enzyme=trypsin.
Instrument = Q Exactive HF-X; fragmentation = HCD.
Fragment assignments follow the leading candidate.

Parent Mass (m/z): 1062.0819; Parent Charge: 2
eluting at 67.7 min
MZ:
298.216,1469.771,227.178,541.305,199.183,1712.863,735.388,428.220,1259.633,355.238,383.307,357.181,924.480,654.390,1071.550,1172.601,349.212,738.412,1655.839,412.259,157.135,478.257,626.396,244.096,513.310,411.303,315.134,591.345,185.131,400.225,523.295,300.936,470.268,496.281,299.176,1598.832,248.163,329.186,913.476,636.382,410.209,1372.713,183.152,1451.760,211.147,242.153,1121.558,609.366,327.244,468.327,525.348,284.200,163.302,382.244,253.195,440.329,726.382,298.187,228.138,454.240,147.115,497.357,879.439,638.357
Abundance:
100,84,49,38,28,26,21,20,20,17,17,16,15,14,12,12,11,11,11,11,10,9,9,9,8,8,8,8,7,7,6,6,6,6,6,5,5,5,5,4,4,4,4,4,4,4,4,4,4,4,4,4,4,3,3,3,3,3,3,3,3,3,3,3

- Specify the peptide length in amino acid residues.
  20 residues long.

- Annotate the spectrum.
  147.12 y1 +K
248.16 y2 +T
349.21 y3 +T
478.26 y4 +E
591.35 y5 +L
738.41 y6 +F
924.48 y8 +GE
1071.55 y9 +F
1172.60 y10 +T
1259.63 y11 +S
1372.71 y12 +L
1469.77 y13 +P
735.39 y13++
1655.84 y15 +GE
1712.86 y16 +G
913.48 y17++ +I
227.18 b2 +LI
298.22 b3 +A
411.30 b4 +I
468.33 b5 +G
525.35 b6 +G
654.39 b7 +E
1451.76 y13-H2O
726.38 y13-H2O++
636.38 b7-H2O
199.18 a2
383.31 a4
440.33 a5
626.40 a7
157.14 internal IA-CO
183.15 internal PL-CO
185.13 internal IA
211.15 internal PL
228.14 internal IGG
242.15 internal AIG
244.10 internal GGE
299.18 internal AIGG
355.24 internal IAIG
357.18 internal IGGE

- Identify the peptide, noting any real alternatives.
  LIAIGGEPLSTFGEFLETTK
Assignment confidence: 0.99

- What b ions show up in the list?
  b2, b3, b4, b5, b6 and b7.

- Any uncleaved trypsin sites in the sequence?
  The peptide contains none.

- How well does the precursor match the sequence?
  m/z (calc) = 1062.0672; error = +13.9 ppm.

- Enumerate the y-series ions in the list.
  y1, y2, y3, y4, y5, y6, y8, y9, y10, y11, y12, y13, y15, y16 and y17.